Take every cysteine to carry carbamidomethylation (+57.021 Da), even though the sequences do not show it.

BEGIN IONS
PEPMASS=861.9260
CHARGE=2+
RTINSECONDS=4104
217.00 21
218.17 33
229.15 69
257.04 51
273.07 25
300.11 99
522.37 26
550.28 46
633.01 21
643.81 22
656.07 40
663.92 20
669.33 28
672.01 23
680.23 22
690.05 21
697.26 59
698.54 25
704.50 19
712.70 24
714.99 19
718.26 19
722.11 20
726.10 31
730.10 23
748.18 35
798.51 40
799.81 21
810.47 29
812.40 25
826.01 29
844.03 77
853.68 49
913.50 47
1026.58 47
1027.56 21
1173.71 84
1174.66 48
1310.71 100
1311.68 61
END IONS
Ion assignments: y2+ = 218.17 | b2+ = 229.15 | b3+ = 300.11 | a5+ = 522.37 | b5+ = 550.28 | y11++ = 656.07 | a6+ = 669.33 | b6+ = 697.26 | y12++ = 712.70 | y13++ = 748.18 | b7+ = 810.47 | y7+ = 812.40 | y8+ = 913.50 | y9+ = 1026.58 | y9+ iso1 = 1027.56 | y10+ = 1173.71 | y10+ iso1 = 1174.66 | y11+ = 1310.71 | y11+ iso1 = 1311.68
ID: NNALHFLTTSYNEAK
Estimated confidence: near certain
Mods: none
Chemical formula: C76H115N21O25
Share of listed intensity explained: 61%
Cleavages seen: 8 of 14
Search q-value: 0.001
Observed mass: 1721.837 Da
Order taken from the database: T9-E13, A14-K15

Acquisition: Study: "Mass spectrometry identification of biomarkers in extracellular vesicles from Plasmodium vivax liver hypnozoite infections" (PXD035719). Digestion protease: trypsin. Mass spectrometer Orbitrap Fusion Lumos, fragmentation HCD. MS2 resolution: low (0.5 m/z tolerance).